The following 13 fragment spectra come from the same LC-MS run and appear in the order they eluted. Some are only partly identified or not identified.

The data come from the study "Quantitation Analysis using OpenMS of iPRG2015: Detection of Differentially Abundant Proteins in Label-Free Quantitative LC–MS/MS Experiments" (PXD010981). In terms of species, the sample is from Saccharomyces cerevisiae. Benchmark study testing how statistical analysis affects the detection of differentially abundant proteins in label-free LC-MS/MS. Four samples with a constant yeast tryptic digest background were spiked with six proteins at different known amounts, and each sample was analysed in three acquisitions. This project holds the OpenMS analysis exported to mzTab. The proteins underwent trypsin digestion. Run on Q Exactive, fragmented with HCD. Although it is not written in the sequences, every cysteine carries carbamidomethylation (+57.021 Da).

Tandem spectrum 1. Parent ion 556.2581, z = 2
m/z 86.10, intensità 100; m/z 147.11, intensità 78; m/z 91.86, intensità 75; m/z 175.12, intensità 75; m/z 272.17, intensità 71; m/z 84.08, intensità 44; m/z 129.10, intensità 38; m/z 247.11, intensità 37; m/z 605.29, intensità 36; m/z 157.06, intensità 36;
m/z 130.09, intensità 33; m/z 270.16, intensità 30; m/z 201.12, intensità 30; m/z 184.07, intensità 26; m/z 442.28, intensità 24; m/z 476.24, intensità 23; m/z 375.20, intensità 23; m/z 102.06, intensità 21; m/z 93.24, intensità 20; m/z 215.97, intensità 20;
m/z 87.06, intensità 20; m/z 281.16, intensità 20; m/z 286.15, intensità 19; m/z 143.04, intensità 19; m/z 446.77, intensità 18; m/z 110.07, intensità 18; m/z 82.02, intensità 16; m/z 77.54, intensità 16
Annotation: none
Best hit: not identified
Observed mass: 1110.502 Da

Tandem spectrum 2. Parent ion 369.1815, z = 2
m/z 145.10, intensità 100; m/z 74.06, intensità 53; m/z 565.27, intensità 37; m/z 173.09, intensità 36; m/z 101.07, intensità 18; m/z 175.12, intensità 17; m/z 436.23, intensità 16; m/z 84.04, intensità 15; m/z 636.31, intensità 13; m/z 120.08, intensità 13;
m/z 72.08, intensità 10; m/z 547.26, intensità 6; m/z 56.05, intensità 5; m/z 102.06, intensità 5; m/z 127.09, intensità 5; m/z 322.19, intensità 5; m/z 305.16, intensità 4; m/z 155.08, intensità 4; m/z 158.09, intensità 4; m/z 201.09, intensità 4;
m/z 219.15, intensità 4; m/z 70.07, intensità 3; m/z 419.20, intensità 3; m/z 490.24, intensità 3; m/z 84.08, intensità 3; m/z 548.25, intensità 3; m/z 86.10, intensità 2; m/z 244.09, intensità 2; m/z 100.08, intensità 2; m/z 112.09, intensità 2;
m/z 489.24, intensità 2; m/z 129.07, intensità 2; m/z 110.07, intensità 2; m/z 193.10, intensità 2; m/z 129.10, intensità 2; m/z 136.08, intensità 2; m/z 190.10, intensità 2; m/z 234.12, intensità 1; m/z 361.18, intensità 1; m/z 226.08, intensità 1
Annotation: none
Best hit: not identified
Observed mass: 736.348 Da

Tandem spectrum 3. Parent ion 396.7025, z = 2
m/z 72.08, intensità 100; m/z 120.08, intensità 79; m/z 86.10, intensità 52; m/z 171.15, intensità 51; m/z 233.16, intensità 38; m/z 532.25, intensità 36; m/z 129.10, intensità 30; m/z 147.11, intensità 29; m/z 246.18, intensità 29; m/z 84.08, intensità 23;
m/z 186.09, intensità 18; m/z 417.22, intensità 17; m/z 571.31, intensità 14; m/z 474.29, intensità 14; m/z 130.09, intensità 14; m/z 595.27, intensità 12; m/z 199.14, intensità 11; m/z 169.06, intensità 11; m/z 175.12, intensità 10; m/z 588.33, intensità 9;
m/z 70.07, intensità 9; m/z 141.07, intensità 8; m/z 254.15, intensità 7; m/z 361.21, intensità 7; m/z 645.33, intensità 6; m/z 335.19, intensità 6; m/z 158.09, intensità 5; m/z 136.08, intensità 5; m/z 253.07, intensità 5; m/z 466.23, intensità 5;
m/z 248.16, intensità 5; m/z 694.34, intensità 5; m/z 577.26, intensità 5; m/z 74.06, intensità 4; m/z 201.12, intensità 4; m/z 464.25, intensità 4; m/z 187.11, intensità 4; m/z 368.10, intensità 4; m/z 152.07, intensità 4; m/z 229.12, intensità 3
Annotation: none
Best hit: not identified
Observed mass: 791.390 Da

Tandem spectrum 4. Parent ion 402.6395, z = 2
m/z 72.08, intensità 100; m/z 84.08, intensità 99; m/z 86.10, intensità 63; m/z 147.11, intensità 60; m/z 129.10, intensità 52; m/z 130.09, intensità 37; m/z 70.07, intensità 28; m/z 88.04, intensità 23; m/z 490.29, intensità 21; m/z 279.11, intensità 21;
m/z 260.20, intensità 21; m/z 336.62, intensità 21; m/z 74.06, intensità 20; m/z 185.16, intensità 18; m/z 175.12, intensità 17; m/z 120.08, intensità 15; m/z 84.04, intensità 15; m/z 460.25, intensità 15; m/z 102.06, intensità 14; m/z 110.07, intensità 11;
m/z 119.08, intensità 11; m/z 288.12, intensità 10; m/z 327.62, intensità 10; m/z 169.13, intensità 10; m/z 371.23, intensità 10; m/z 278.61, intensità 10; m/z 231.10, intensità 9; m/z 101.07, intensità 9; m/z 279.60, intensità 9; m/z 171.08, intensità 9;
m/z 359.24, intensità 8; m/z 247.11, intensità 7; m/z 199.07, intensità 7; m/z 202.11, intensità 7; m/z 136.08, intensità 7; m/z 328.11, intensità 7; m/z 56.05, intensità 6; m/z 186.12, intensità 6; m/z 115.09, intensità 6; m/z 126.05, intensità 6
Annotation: none
Best hit: unknown
Observed mass: 803.264 Da

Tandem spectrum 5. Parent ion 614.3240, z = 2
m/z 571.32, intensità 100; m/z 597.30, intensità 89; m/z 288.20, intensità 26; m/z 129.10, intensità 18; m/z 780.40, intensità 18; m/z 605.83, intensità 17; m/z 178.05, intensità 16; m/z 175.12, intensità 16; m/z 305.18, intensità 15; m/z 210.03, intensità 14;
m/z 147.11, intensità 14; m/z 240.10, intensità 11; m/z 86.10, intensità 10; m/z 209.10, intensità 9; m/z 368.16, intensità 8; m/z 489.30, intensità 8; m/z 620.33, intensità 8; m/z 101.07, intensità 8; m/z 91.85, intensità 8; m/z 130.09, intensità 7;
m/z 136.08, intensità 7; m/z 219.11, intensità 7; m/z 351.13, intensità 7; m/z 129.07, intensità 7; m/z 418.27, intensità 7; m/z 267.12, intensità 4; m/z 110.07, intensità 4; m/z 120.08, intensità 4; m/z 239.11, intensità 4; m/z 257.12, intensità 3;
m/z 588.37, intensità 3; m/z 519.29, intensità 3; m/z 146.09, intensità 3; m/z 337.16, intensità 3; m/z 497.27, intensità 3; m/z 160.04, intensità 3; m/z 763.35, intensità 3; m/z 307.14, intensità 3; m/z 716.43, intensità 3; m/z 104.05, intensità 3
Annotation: none
Best hit: unknown
Observed mass: 1226.633 Da

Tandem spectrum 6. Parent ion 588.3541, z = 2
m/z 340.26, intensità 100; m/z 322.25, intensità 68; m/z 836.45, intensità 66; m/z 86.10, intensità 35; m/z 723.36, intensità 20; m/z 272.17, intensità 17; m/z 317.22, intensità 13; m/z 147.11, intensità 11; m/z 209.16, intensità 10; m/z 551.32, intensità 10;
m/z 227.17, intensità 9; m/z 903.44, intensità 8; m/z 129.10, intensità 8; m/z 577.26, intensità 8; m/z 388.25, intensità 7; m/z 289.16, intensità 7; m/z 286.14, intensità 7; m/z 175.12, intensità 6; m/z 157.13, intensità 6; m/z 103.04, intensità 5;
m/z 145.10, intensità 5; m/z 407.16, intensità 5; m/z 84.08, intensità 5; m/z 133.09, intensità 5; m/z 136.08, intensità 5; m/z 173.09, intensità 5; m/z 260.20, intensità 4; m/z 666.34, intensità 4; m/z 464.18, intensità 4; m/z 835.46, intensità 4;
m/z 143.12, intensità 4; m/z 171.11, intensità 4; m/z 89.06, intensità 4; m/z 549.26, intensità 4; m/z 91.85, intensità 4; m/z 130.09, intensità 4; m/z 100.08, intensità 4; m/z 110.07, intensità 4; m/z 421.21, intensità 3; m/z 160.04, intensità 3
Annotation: none
Best hit: not identified
Observed mass: 1174.694 Da

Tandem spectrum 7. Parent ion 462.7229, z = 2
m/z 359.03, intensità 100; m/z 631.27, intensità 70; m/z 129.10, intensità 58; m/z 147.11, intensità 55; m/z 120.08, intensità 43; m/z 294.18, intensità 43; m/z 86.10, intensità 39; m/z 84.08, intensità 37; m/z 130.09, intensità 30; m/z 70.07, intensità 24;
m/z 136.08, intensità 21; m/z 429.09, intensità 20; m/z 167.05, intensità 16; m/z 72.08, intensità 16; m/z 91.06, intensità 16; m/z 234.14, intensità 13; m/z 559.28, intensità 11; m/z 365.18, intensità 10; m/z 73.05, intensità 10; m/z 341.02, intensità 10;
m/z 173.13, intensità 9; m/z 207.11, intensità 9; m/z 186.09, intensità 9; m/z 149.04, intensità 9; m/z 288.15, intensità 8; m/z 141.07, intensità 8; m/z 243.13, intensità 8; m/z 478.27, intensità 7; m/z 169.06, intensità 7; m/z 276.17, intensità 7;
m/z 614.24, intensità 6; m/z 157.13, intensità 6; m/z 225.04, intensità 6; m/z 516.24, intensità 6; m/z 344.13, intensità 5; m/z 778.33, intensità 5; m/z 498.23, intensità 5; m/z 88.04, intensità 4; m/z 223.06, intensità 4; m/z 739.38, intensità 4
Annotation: Imm-P 70.07; Imm-K-NH3 84.08; Imm-D 88.04; Imm-F 120.08; y1-H2O+ 129.10; y1-NH3+ 130.09; y1+ 147.11; y2-H2O+ 276.17; b2+ 288.15; y2+ 294.18; int(PMD) 344.13; b4-H2O+ 498.23; b4+ 516.24; b5-NH3+ 614.24; b5+ 631.27; b6+ 778.33
Best hit: RMPMDFK (0.80) or another sequence or form (0.20)
Observed mass: 923.431 Da

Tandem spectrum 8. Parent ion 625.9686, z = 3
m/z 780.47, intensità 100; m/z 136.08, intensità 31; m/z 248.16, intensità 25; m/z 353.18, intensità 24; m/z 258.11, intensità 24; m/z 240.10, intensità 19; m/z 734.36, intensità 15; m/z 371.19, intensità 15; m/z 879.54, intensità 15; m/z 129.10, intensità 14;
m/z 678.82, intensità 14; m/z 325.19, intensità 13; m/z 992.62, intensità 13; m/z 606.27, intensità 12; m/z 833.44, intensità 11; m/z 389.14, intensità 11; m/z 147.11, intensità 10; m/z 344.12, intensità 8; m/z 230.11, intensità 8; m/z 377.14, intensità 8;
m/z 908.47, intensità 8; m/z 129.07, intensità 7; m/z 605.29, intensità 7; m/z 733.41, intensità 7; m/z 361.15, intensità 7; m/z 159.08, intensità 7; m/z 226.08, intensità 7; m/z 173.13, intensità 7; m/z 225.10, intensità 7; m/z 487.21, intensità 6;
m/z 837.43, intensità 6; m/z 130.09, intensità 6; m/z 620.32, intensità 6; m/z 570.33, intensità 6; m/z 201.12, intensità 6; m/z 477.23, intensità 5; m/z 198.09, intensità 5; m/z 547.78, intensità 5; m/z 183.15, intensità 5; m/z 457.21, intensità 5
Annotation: none
Best hit: no peptide assigned
Observed mass: 1874.884 Da

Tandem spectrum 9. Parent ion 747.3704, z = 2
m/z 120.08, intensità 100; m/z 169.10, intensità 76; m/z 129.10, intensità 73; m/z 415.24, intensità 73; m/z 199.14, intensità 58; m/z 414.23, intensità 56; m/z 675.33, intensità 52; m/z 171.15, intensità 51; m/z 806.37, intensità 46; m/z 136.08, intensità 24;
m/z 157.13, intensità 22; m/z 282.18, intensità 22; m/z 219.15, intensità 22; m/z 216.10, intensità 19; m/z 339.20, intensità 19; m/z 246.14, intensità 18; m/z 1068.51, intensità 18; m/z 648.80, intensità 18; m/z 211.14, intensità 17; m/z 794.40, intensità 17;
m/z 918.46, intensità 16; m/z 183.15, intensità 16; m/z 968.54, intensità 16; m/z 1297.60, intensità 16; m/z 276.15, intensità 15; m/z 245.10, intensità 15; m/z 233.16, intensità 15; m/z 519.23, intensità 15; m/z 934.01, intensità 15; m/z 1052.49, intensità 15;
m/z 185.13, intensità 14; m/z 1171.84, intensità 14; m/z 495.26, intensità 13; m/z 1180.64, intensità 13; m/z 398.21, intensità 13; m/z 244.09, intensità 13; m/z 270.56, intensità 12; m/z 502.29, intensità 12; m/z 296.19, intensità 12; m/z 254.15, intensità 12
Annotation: none
Best hit: no peptide assigned
Observed mass: 1492.726 Da

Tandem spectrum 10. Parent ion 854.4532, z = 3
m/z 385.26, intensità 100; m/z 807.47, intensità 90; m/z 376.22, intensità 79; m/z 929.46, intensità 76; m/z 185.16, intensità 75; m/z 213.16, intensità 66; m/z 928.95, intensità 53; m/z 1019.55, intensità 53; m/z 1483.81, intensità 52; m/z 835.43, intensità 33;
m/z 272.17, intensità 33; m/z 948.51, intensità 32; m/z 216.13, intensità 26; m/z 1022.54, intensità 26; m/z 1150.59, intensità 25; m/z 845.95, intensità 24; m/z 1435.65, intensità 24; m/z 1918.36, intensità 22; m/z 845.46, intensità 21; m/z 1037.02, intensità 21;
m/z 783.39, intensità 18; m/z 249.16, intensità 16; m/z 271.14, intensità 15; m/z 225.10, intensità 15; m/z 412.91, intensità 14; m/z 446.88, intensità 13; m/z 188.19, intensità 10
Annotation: none
Best hit: unassigned
Observed mass: 2560.338 Da

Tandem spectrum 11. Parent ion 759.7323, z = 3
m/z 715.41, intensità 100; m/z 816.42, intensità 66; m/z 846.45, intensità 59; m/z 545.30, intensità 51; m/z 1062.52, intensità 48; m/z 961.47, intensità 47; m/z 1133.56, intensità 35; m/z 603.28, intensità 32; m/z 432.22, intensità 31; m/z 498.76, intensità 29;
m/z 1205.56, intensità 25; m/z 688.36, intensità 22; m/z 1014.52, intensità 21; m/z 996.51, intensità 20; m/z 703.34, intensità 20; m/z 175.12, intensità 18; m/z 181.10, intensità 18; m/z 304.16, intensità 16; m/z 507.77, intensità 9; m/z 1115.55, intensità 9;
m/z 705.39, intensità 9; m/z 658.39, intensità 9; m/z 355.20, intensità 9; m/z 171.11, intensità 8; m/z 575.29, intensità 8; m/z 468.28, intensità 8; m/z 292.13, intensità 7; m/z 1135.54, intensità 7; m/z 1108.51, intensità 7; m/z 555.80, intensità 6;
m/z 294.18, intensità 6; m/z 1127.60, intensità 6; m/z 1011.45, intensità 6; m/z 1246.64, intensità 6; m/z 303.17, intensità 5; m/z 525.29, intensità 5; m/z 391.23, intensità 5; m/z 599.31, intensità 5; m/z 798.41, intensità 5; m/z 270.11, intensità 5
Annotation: none
Best hit: no reliable match
Observed mass: 2276.175 Da

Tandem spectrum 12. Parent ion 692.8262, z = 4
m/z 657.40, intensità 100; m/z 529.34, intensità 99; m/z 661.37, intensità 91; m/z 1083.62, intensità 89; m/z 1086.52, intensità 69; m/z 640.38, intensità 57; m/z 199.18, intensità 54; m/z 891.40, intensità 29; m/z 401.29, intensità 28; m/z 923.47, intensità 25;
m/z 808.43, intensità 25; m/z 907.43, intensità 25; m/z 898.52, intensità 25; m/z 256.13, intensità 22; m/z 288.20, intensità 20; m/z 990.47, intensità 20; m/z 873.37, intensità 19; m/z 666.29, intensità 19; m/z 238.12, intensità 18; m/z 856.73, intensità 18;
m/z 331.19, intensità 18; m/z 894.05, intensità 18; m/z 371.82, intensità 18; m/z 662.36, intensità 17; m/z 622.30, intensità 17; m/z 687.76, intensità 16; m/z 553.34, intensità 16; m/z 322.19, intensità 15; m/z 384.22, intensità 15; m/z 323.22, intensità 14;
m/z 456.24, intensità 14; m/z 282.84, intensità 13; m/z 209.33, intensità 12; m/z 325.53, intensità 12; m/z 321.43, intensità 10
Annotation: none
Best hit: no peptide assigned
Observed mass: 2767.276 Da

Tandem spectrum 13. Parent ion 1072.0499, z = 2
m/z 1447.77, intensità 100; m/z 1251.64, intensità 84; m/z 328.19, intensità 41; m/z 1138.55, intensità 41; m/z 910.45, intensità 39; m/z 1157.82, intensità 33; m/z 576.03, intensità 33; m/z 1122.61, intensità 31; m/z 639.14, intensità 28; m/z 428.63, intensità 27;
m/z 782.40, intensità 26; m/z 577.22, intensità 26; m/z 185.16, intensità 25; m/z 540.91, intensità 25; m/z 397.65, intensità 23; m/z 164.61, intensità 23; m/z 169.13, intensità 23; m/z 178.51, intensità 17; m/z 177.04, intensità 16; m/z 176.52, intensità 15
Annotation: none
Best hit: no confident match
Observed mass: 2142.085 Da